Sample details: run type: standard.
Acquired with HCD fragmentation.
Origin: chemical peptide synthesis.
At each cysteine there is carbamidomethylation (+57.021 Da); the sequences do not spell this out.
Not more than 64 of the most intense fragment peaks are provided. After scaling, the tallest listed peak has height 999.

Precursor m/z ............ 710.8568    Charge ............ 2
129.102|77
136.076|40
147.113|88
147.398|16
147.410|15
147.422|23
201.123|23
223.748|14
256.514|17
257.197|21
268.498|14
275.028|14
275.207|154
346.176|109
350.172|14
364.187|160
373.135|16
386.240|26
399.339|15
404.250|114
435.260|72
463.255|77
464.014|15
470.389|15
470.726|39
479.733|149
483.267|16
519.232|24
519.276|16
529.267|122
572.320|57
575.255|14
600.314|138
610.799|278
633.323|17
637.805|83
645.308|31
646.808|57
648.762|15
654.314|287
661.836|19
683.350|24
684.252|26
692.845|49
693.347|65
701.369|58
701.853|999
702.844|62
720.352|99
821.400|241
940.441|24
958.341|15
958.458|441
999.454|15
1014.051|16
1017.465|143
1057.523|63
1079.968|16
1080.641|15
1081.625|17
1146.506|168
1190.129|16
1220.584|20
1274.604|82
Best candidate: ISYVHTSNDEKK (confident, 99%)
Elemental formula: C61H97N17O22 | Calculated monoisotopic mass: 1419.6994 Da | Explained intensity: 87% | Bond coverage: 11 of 11 | Measured neutral mass: 1419.699 Da | Order not shown by the fragments: none
Peaks accounted for: 129.10 [y1-H2O], 136.08 [Imm-Y], 147.11 [y1], 201.12 [b2], 257.20 [y2-H2O], 275.21 [y2], 346.18 [b3-H2O], 350.17 [internal SYV], 364.19 [b3], 386.24 [y3-H2O], 404.25 [y3], 435.26 [a4], 463.26 [b4], 470.73 [y8-H2O^2], 479.73 [y8^2], 519.28 [y4], 529.27 [y9^2], 572.32 [a5], 600.31 [b5], 610.80 [y10^2], 633.32 [y5], 637.81 [b11^2], 645.31 [y11-H2O^2], 654.31 [y11^2], 683.35 [b6-H2O], 701.85 [precursor-H2O^2], 720.35 [y6], 821.40 [y7], 940.44 [y8-H2O], 958.46 [y8], 999.45 [b9-H2O], 1017.47 [b9], 1057.52 [y9], 1146.51 [b10], 1220.58 [y10], 1274.60 [b11]